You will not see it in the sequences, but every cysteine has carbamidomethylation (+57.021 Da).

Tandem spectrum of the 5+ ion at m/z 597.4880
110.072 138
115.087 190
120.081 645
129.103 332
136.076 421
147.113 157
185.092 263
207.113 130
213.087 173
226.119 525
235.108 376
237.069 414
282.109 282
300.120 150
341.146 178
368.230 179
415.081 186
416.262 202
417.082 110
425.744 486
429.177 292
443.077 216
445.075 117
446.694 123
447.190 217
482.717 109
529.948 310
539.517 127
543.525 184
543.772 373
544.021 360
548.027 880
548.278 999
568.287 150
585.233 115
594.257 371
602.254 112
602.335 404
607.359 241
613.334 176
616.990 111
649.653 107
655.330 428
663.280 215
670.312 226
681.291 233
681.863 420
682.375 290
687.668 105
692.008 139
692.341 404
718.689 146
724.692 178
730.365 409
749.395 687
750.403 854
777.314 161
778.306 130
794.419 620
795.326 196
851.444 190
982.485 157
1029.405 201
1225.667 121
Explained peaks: 110.072 is H immonium | 120.081 is F immonium | 129.103 is y1-H2O | 147.113 is y1 | 185.092 is a2 | 207.113 is int SF-CO | 213.087 is b2 | 226.119 is int PQ | 235.108 is int SF | 282.109 is b3-H2O | 300.120 is b3 | 341.146 is int PQD | 368.230 is y6²⁺ | 425.744 is y7²⁺ | 429.177 is b4-H2O | 447.190 is b4 | 529.948 is y13³⁺ | 594.257 is b5 | 602.254 is int PQDFN | 607.359 is y5 | 613.334 is y10²⁺ | 616.990 is y15³⁺ | 655.330 is y16³⁺ | 663.280 is b6-H2O | 681.291 is b6 | 681.863 is y11²⁺ | 730.365 is y18³⁺ | 777.314 is b7-H2O | 778.306 is b7-NH3 | 794.419 is y13²⁺ | 795.326 is b7 | 851.444 is y14²⁺ | 982.485 is y16²⁺ | 1225.667 is y10
Top candidate: DPSFFSNPQDFNPQHFLDDKGQFKK
Reliability: 99%
PTMs: none; Chemical formula: C137H191N35O41; Calculated monoisotopic mass: 2982.3937 Da; Mass error: +3.3 ppm; Intensity explained: 50%; Backbone bonds with an ion: 16 of 24; From protein: Cytochrome P450 2A7 (CYP2A7, P20853); Protein positions: 401-425; Organism: Homo sapiens; Neutral mass: 2982.404 Da; Order not shown by the fragments: D1-P2, P8-Q9, P13-Q14, F16-D18, G21-K24

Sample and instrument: Material from Homo sapiens was analysed. Digestion was done with trypsin. Peptide fragmentation: HCD.